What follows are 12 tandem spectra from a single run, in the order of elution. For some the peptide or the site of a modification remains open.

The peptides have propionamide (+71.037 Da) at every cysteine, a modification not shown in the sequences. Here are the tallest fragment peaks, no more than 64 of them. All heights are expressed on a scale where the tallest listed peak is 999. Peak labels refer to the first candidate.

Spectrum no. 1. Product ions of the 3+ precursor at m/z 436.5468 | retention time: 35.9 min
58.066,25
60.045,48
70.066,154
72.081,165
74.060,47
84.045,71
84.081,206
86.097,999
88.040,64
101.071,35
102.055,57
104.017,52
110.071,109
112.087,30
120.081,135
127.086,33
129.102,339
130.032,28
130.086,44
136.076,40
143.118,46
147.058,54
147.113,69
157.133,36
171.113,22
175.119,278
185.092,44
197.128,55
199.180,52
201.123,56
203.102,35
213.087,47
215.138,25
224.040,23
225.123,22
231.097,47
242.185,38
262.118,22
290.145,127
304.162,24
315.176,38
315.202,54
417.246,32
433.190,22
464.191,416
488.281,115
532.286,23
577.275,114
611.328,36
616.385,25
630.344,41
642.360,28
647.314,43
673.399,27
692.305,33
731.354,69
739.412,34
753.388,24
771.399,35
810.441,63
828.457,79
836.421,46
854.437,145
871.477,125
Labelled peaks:
- y1+, 175.119
- y2+, 290.145
- y3+, 464.191
- y4+, 577.275
- y5+, 692.305
- b2+, 242.185
- b7+, 731.354
- imm. S, 60.045
- imm. T, 74.060
- imm. E-H2O, 84.045
- imm. K-NH3, 84.081
- imm. L/I, 86.097
- imm. D, 88.040
- imm. E, 102.055
- imm. R-NH3, 112.087
Sequence: LKTEGSDLCDR
Assignment confidence: firm, 99%
Mods: only the fixed ones
Order taken from the database: L1-K2, T3-S6

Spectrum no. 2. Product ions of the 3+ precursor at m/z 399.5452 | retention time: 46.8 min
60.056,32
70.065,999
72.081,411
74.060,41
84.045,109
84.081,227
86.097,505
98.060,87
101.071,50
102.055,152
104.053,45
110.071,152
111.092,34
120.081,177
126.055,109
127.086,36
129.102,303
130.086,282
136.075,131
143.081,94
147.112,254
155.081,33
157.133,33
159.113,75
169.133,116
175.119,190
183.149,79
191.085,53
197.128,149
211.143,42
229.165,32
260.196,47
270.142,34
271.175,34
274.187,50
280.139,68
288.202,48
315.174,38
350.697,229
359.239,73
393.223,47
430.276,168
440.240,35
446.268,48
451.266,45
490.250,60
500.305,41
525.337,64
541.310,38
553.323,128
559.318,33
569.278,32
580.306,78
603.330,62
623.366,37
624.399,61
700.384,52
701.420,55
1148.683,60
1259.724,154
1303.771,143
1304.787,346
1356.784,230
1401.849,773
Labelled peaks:
- y1+, 175.119
- y2+, 288.202
- y3+, 359.239
- y4+, 430.276
- y5+, 559.318
- b2+, 143.081
- b3+, 280.139
- b4+, 393.223
- y2-NH3+, 271.175
- y5-H2O+, 541.310
- imm. E-H2O, 84.045
- imm. L/I, 86.097
- imm. E, 102.055
- imm. H, 110.071
Sequence: AAHLCAEAALR
Assignment confidence: firm, 99%
Mods: only the fixed ones
Order taken from the database: C5-A6

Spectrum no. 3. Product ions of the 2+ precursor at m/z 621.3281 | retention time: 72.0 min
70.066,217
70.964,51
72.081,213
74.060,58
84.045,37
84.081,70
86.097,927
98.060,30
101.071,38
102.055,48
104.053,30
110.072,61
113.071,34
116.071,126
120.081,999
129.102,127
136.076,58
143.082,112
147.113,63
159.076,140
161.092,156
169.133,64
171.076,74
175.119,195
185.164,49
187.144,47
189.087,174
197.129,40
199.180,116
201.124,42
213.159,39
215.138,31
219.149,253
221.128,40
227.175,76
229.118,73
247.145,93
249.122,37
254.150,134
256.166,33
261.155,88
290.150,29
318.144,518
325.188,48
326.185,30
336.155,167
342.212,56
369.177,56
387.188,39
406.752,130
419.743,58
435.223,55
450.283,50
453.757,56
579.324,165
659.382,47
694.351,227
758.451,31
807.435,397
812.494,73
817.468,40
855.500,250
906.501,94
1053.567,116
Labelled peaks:
- y1+, 175.119
- y3+, 450.283
- y4+, 579.324
- y5+, 694.351
- y6+, 807.435
- y7+, 906.501
- y7++, 453.757
- y8+, 1053.567
- b2+, 189.087
- b3+, 336.155
- b4+, 435.223
- b2-H2O+, 171.076
- b3-H2O+, 318.144
- a2+, 161.092
- int VL-CO, 185.164
- int LD-CO, 201.124
- int VL, 213.159
- int FV-CO, 219.149
- int TF-CO, 221.128
- int LD, 229.118
- int FV, 247.145
- int TF, 249.122
- imm. V, 72.081
- imm. T, 74.060
- imm. E-H2O, 84.045
- imm. K-NH3, 84.081
- imm. L/I, 86.097
- imm. E, 102.055
- imm. F, 120.081
Sequence: STFVLDEFKR
Assignment confidence: firm, 99%
Mods: none
Order taken from the database: S1-T2, F8-K9

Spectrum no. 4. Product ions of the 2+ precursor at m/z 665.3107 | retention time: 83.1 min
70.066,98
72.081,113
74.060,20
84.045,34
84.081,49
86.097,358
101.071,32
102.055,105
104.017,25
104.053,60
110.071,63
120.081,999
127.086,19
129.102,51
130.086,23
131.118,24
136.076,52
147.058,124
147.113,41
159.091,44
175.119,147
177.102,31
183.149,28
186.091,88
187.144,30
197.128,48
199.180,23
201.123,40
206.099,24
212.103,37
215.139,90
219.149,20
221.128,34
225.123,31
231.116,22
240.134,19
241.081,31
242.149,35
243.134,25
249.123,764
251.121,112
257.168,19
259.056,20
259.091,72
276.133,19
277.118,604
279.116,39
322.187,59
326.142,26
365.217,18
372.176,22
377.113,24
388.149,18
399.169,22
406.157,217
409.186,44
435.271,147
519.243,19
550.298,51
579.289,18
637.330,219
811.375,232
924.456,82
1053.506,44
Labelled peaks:
- y1+, 175.119
- y2+, 322.187
- y3+, 435.271
- y4+, 550.298
- y5+, 637.330
- y6+, 811.375
- y7+, 924.456
- y8+, 1053.506
- b2+, 277.118
- b3+, 406.157
- b4+, 519.243
- b3-H2O+, 388.149
- a2+, 249.123
- int EL-CO, 215.139
- int EL-H2O, 225.123
- int EE-H2O, 241.081
- int EL, 243.134
- int EE, 259.091
- int EEL, 372.176
- int CSD, 377.113
- imm. E-H2O, 84.045
- imm. L/I, 86.097
- imm. E, 102.055
- imm. F, 120.081
Sequence: FEELCSDLFR
Assignment confidence: firm, 98%
Mods: only the fixed ones
Order taken from the database: F1-E2

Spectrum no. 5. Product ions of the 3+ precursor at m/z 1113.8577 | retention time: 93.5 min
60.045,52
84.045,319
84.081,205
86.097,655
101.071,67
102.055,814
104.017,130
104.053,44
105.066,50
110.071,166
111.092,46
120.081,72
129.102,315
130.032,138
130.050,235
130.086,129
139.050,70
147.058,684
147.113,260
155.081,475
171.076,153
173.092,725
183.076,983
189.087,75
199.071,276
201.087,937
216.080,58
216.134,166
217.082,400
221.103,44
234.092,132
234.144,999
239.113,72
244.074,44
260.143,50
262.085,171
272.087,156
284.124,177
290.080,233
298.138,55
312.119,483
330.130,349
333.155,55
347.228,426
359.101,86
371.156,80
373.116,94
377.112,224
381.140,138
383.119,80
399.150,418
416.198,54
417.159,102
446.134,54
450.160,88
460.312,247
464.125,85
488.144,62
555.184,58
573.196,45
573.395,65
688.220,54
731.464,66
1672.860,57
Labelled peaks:
- y1+, 147.113
- y2+, 234.144
- y3+, 347.228
- y4+, 460.312
- y5+, 573.395
- y7+, 731.464
- y18+, 1672.860
- b2+, 201.087
- b3+, 330.130
- b4+, 417.159
- y1-H2O+, 129.102
- y1-NH3+, 130.086
- y2-H2O+, 216.134
- b2-H2O+, 183.076
- b3-H2O+, 312.119
- b4-H2O+, 399.150
- b5-H2O+, 573.196
- b6-H2O+, 688.220
- a1+, 102.055
- a2+, 173.092
- int ES-CO, 189.087
- int ES-H2O, 199.071
- int ES, 217.082
- int TH-H2O, 221.103
- int SC-CO, 234.092
- int TH, 239.113
- int SC-H2O, 244.074
- int SC, 262.085
- int CD, 290.080
- int QGF, 333.155
- int SCD-H2O, 359.101
- int SCD, 377.112
- int CLQ, 416.198
- int CDC, 464.125
- imm. S, 60.045
- imm. E-H2O, 84.045
- imm. K-NH3, 84.081
- imm. L/I, 86.097
- imm. Q, 101.071
- imm. M, 104.053
- imm. H, 110.071
- imm. F, 120.081
Sequence: EAESCDCLQGFQLTHSLGGGTGSGMGTLLISK
Assignment confidence: tentative, 45%
Runners-up: EAESCDCLQGFQLTHSLGGGTGSGMGTLLLSK, tentative, 45%
The sequence fits with Ile and with Leu.

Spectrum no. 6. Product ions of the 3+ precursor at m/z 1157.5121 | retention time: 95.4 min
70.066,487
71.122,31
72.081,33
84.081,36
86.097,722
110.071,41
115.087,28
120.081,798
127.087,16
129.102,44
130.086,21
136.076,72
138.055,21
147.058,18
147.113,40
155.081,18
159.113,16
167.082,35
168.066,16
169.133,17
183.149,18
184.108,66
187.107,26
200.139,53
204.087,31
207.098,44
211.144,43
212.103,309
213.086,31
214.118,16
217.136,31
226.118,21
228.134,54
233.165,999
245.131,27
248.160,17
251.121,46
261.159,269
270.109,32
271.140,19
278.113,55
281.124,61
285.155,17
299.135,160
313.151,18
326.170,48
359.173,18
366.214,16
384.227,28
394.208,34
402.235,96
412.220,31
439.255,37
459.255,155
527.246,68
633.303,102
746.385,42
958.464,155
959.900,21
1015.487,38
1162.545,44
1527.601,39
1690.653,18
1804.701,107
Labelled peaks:
- y1+, 147.113
- y2+, 248.160
- y4+, 402.235
- y5+, 459.255
- y6+, 633.303
- y7+, 746.385
- y9+, 958.464
- y10+, 1015.487
- y11+, 1162.545
- b2+, 261.159
- y1-H2O+, 129.102
- y1-NH3+, 130.086
- y4-H2O+, 384.227
- a2+, 233.165
- int GP-CO, 127.087
- int GP, 155.081
- int PN-CO, 184.108
- int NI-CO, 200.139
- int PN, 212.103
- int PD, 213.086
- int IM-CO, 217.136
- int NI, 228.134
- int IM, 245.131
- int GPD, 270.109
- int YN, 278.113
- int PNS-H2O, 281.124
- int PNS, 299.135
- int GPGT, 313.151
- int PDI, 326.170
- int FPN, 359.173
- int PNSL, 412.220
- int PNSLD, 527.246
- imm. P, 70.066
- imm. K-NH3, 84.081
- imm. L/I, 86.097
- imm. H, 110.071
- imm. F, 120.081
- imm. Y, 136.076
Sequence: LFPNSLDQTDMHGDSEYNIMFGPDICGPGTK
Assignment confidence: good, 90%
Mods: only the fixed ones
Order taken from the database: L1-F2, P3-M20, P23-D24, P28-G29

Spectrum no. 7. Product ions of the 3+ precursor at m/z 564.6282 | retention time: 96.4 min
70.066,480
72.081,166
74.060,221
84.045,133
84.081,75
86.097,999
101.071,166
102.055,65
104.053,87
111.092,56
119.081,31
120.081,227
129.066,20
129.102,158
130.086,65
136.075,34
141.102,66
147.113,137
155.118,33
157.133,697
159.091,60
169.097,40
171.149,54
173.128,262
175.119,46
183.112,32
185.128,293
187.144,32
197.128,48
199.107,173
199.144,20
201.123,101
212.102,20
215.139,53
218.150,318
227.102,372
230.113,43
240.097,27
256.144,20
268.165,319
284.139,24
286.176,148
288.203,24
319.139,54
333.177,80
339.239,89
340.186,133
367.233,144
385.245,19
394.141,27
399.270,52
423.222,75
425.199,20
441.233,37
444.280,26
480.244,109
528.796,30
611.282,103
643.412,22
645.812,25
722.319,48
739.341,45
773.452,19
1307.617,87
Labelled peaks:
- y1+, 147.113
- y1++, 74.060
- y2+, 218.150
- y3+, 333.177
- y4+, 480.244
- y5+, 611.282
- y6+, 739.341
- y11+, 1307.617
- b2+, 185.128
- b3+, 286.176
- b4+, 385.245
- y1-H2O+, 129.102
- y1-NH3+, 130.086
- y2-NH3+, 201.123
- y6-NH3+, 722.319
- y7-H2O++, 425.199
- y11-NH3++, 645.812
- b3-H2O+, 268.165
- b4-H2O+, 367.233
- a2+, 157.133
- int LT-CO, 187.144
- int VP, 197.128
- int PE-CO, 199.107
- int TQ-H2O, 212.102
- int LT, 215.139
- int PE, 227.102
- int TQ, 230.113
- int PEL, 340.186
- int MFD, 394.141
- int PELT, 441.233
- imm. P, 70.066
- imm. V, 72.081
- imm. E-H2O, 84.045
- imm. K-NH3, 84.081
- imm. L/I, 86.097
- imm. Q, 101.071
- imm. E, 102.055
- imm. M, 104.053
- imm. F, 120.081
Sequence: ALTVPELTQQMFDAK
Assignment confidence: firm, 99%
Mods: none
Order taken from the database: A1-L2, P5-Q9

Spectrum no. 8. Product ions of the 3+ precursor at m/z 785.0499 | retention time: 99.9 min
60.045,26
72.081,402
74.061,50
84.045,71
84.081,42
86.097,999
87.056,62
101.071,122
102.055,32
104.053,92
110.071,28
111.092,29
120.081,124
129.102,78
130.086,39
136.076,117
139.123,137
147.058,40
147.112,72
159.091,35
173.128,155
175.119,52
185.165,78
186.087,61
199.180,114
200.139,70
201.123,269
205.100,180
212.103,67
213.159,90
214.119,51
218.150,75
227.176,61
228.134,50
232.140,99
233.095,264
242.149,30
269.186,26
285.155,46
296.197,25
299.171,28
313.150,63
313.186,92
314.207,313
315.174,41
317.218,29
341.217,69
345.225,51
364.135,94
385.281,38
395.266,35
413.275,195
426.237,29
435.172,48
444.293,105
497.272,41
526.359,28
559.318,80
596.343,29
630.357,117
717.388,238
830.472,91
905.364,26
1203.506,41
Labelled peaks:
- y1+, 175.119
- y2+, 232.140
- y3+, 345.225
- y4+, 444.293
- y5+, 559.318
- y6+, 630.357
- y7+, 717.388
- y8+, 830.472
- b2+, 233.095
- b3+, 364.135
- b4+, 435.172
- b9-H2O+, 905.364
- a1+, 74.061
- a2+, 205.100
- int VL-CO, 185.165
- int NA, 186.087
- int VL, 213.159
- int VN, 214.119
- int IQ, 242.149
- int VNA, 285.155
- int NAL, 299.171
- imm. S, 60.045
- imm. V, 72.081
- imm. Q-NH3, 84.045
- imm. L/I, 86.097
- imm. N, 87.056
- imm. Q, 101.071
- imm. M, 104.053
Sequence: TMMACGGSIQTSVNALSADVLGR
Assignment confidence: firm, 99%
Mods: only the fixed ones
Order taken from the database: T1-M2, C5-A15
Looks chimeric with: SLLVIPNTLAVNAAQDSTDLVAK/3 at m/z 785.10, with y1+ 147.112, b2+ 201.123, y2+ 218.150, b3+ 314.207, y3+ 317.218, b4+ 413.275, b5+ 526.359

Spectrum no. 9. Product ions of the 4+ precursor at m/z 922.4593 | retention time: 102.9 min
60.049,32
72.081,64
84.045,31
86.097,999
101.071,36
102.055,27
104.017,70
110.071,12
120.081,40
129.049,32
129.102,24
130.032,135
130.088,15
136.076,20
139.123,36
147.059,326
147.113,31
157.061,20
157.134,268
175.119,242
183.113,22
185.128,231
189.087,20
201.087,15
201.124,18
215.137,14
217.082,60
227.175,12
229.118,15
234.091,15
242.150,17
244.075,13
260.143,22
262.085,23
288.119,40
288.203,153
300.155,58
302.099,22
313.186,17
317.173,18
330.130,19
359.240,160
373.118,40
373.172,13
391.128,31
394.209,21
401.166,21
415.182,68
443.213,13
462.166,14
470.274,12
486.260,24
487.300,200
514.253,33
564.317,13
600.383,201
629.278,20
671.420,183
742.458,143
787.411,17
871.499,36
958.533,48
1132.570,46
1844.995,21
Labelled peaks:
- y1+, 175.119
- y2+, 288.203
- y3+, 359.240
- y4+, 487.300
- y5+, 600.383
- y6+, 671.420
- y7+, 742.458
- y8+, 871.499
- y9+, 958.533
- y10+, 1132.570
- b2+, 185.128
- b3+, 300.155
- b4+, 415.182
- b5+, 514.253
- b6+, 629.278
- y4-NH3+, 470.274
- a2+, 157.134
- int SE-CO, 189.087
- int EA, 201.087
- int DL-CO, 201.124
- int SE, 217.082
- int DL, 229.118
- int CS-CO, 234.091
- int LQ, 242.150
- int CS-H2O, 244.075
- int CS, 262.085
- int SEA, 288.119
- int ADD, 302.099
- int ALQ, 313.186
- int DDV, 330.130
- int CSE-H2O, 373.118
- int CSE, 391.128
- int ADDV, 401.166
- int DVDL, 443.213
- int CSEA, 462.166
- imm. V, 72.081
- imm. E-H2O, 84.045
- imm. L/I, 86.097
- imm. Q, 101.071
- imm. E, 102.055
- imm. H, 110.071
Sequence: LADDVDLEQVANETHGHVGADLAALCSEAALQAIR
Assignment confidence: good, 90%
Mods: only the fixed ones
Order taken from the database: L1-A2, L7-L25

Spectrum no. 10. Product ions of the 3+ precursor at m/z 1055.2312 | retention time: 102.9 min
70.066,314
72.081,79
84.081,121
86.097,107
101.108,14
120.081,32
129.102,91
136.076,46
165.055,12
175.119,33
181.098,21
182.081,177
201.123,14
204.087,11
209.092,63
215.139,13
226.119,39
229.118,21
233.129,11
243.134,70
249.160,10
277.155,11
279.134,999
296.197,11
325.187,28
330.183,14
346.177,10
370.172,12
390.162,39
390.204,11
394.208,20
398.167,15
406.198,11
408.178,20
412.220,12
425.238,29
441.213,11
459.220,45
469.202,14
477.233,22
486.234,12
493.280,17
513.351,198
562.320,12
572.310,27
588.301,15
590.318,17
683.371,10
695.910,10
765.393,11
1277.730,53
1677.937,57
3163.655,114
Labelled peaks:
- y1+, 175.119
- y4+, 513.351
- y11+, 1277.730
- y12++, 695.910
- y14+, 1677.937
- b5+, 486.234
- b2-H2O+, 226.119
- b4-NH3+, 398.167
- b5-NH3+, 469.202
- b9-NH3++, 408.178
- a1+, 101.108
- imm. P, 70.066
- imm. K-NH3, 84.081
- imm. L/I, 86.097
Sequence: KDGNASGTTLLEALDCILPPTRPTDKPLR
Assignment confidence: tentative, 60%

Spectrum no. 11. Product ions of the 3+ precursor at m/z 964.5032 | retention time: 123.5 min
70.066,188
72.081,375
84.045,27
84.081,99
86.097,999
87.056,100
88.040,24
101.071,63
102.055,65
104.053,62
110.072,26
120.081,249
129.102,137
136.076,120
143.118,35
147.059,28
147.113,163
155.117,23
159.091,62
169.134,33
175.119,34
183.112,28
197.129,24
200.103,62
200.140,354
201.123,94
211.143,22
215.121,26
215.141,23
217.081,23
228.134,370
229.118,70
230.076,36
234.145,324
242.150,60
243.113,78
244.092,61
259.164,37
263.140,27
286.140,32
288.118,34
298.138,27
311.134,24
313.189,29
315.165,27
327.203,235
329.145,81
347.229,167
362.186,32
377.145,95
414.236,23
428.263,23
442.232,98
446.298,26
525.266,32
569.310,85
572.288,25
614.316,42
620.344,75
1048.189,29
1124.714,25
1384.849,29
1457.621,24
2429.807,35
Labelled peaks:
- y1+, 147.113
- y2+, 234.145
- y3+, 347.229
- y4+, 446.298
- y5+, 620.344
- b2+, 228.134
- b3+, 327.203
- b4+, 414.236
- b6+, 614.316
- y1-H2O+, 129.102
- y4-NH3++, 215.141
- b5-H2O+, 525.266
- a1+, 87.056
- a2+, 200.140
- int IS-H2O, 183.112
- int AAG, 200.103
- int IS, 201.123
- int SE, 217.081
- int DL, 229.118
- int ND, 230.076
- int AGI, 242.150
- int DLG, 286.140
- int SEA, 288.118
- int IAAG, 313.189
- int SNI, 315.165
- int FND, 377.145
- imm. V, 72.081
- imm. E-H2O, 84.045
- imm. K-NH3, 84.081
- imm. L/I, 86.097
- imm. D, 88.040
- imm. E, 102.055
- imm. F, 120.081
Sequence: NLVSEAIAAGIFNDLGSGSNIDLCVISK
Assignment confidence: good, 90%
Mods: only the fixed ones
Order taken from the database: N1-L2, E5-A6, I7-L23

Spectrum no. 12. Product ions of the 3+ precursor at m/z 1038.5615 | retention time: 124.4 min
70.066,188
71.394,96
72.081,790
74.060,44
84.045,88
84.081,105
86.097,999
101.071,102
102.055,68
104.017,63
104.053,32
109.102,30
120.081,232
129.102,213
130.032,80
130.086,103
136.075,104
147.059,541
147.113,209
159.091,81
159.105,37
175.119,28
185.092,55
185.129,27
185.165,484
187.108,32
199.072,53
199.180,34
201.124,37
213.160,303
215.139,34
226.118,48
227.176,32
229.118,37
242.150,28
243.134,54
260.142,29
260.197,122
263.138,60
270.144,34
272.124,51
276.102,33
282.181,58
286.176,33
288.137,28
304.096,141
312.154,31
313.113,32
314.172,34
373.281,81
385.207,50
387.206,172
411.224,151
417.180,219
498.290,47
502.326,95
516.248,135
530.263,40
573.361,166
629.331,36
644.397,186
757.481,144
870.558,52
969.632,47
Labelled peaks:
- y1+, 147.113
- y1++, 74.060
- y2+, 260.197
- y3+, 373.281
- y4+, 502.326
- y5+, 573.361
- y6+, 644.397
- y7+, 757.481
- y8+, 870.558
- y9+, 969.632
- b2+, 213.160
- b3+, 387.206
- b4+, 516.248
- b5+, 629.331
- y1-H2O+, 129.102
- y1-NH3+, 130.086
- a2+, 185.165
- int LA, 185.129
- int SV, 187.108
- int II-CO, 199.180
- int DL-CO, 201.124
- int EL-CO, 215.139
- int II, 227.176
- int DL, 229.118
- int LQ, 242.150
- int EL, 243.134
- int LC-CO, 260.142
- int VGD, 272.124
- int CE-CO, 276.102
- int SVV, 286.176
- int LC, 288.137
- int CE, 304.096
- int ELA, 314.172
- int IAAE, 385.207
- int LCE, 417.180
- int LCEL, 530.263
- imm. V, 72.081
- imm. E-H2O, 84.045
- imm. K-NH3, 84.081
- imm. L/I, 86.097
- imm. Q, 101.071
- imm. E, 102.055
Sequence: VLCELADLQDKEVGDGTTSVVIIAAELLK
Assignment confidence: good, 90%
Mods: only the fixed ones
Order taken from the database: V1-L2, A6-V20

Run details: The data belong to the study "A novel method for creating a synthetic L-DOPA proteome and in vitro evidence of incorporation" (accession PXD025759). The sample was obtained from Homo sapiens. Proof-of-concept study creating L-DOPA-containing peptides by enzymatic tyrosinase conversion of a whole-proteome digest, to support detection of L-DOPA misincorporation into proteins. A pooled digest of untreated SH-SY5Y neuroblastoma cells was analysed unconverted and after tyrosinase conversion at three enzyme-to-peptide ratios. Recorded for this sample: strain: SH-SY5Y; material: cell lysate tryptic digest (pooled, untreated cells); treatment: none (unconverted control digest); dose: none. Proteolysis: trypsin. The experiment used Q Exactive as its mass spectrometer.